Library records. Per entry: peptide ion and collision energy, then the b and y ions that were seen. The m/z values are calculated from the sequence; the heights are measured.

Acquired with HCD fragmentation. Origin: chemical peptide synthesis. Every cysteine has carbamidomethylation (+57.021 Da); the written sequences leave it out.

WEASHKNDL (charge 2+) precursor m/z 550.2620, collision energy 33
132.10	10	y1
247.13	13	y2
316.13	56	b2
361.17	7	y3
387.17	9	b3
392.70	11	y7 2+
457.22	7	y8 2+
484.71	20	b8 2+
489.27	44	y4
626.33	36	y5
713.36	31	y6
739.35	9	b6
784.39	100	y7
913.44	63	y8

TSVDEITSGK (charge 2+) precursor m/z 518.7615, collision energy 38
147.11	11	y1
189.09	67	b2
204.13	28	y2
288.16	1	b3
291.17	66	y3
392.21	97	y4
403.18	5	b4
505.30	36	y5
532.22	2	b5
634.34	34	y6
645.31	2	b6
749.37	100	y7
848.44	47	y8
935.47	16	y9

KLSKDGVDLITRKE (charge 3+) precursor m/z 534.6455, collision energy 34
148.06	19	y1
242.19	9	b2
267.16	4	y4 2+
276.16	8	y2
323.70	16	y5 2+
329.22	6	b3
364.72	4	b7 2+
380.24	21	y6 2+
422.23	23	b8 2+
432.26	10	y3
437.75	14	y7 2+
457.31	3	b4
478.77	10	b9 2+
515.80	5	y9 2+
533.30	100	y4
535.32	21	b10 2+
572.34	10	b5
573.31	9	y10 2+
629.36	6	b6
637.36	16	y11 2+
646.39	69	y5
663.89	5	b12 2+
680.88	59	y12 2+
727.94	3	b13 2+
728.43	15	b7
737.42	40	y13 2+
759.47	33	y6
843.46	12	b8
874.50	34	y7
956.54	9	b9
973.57	1	y8
1030.59	9	y9
1145.62	10	y10

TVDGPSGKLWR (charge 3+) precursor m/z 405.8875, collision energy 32
175.12	22	y1
201.12	17	b2
301.69	1	y4 2+
316.15	1	b3
330.20	4	y5 2+
361.20	20	y2
373.72	12	y6 2+
422.25	70	y7 2+
450.76	100	y8 2+
474.28	34	y3
508.27	57	y9 2+
557.80	5	y10 2+
602.38	12	y4
659.40	43	y5
746.43	52	y6
843.48	10	y7
900.51	4	y8
1015.53	2	y9

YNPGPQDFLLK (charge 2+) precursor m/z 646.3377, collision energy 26
147.11	2	y1
278.11	13	b2
430.75	3	y7 2+
507.78	100	y9 2+
520.35	2	y4
564.81	3	y10 2+
860.49	4	y7
917.51	4	y8
1014.56	23	y9

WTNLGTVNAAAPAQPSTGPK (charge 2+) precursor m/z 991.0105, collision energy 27
288.13	3	b2
301.19	4	y3
402.18	12	b3
402.23	2	y4
515.26	9	b4
572.28	2	b5
586.32	38	y6
673.33	4	b6
714.38	5	y7
772.40	6	b7
785.42	2	y8
790.43	4	y17 2+
847.45	3	y18 2+
882.47	100	y9
886.44	3	b8
953.51	43	y10
957.48	7	b9
1024.54	43	y11
1028.52	4	b10
1095.58	23	y12
1099.55	8	b11
1209.62	53	y13
1308.69	18	y14
1395.70	3	b14
1409.74	10	y15
1466.76	25	y16
1579.84	4	y17

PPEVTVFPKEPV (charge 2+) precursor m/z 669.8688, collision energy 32
118.09	6	y1
195.11	4	b2
215.14	100	y2
324.16	8	b3
344.18	2	y3
423.22	13	b4
498.28	2	b9 2+
524.27	9	b5
562.80	15	b10 2+
569.33	6	y5
611.33	3	b11 2+
623.34	17	b6
716.40	3	y6
770.41	31	b7
995.56	6	b9
1124.60	20	b10

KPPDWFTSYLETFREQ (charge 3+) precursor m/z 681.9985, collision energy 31
147.08	4	y1
276.12	5	y2
432.22	16	y3
579.29	42	y4
624.31	6	b5
680.34	80	y5
771.38	7	b6
809.38	100	y6
872.43	8	b7
884.94	6	b14 2+
922.46	32	y7
958.45	5	y15 2+
959.46	26	b8
1085.53	7	y8
1122.53	45	b9
1172.56	7	y9
1235.61	6	b10

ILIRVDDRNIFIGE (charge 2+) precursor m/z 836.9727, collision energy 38
148.06	18	y1
205.08	31	y2
227.18	73	b2
318.17	13	y3
340.26	4	b3
465.23	5	y4
482.25	5	y8 2+
491.30	34	b8 2+
496.36	27	b4
548.32	47	b9 2+
595.43	7	b5
604.86	17	b10 2+
667.35	5	y11 2+
678.39	37	b11 2+
710.46	100	b6
723.89	10	y12 2+
734.94	14	b12 2+
763.45	17	b13 2+
780.43	7	y13 2+
825.48	71	b7
848.46	72	y7
963.49	81	y8
981.58	3	b8
1177.58	25	y10

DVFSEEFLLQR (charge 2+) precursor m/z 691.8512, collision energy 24
175.12	23	y1
215.10	92	b2
303.18	41	y2
362.17	38	b3
416.26	60	y3
449.20	13	b4
511.27	7	y8 2+
529.35	42	y4
578.25	9	b5
584.80	76	y9 2+
676.41	60	y5
707.29	14	b6
805.46	64	y6
854.36	7	b7
934.50	53	y7
967.44	11	b8
1021.53	100	y8
1080.52	7	b9
1168.60	71	y9